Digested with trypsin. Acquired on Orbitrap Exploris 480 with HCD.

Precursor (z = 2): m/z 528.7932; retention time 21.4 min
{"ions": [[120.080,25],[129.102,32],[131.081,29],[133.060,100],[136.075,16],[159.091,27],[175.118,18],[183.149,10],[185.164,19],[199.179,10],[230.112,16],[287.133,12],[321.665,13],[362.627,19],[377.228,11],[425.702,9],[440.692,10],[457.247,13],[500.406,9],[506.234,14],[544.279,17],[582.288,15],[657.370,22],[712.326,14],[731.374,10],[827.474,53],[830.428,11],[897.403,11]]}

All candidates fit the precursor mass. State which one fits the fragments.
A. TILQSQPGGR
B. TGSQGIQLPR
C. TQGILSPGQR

C, sequence TQGILSPGQR. b and y ions matched in the spectrum: 1 for A, 2 for B and 7 for C.

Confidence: 0.99
Fragment ions: 827.474 y8 | 657.370 y6 | 175.118 y1 | 544.279 y5 | 230.112 b2 | 457.247 y4 | 287.133 b3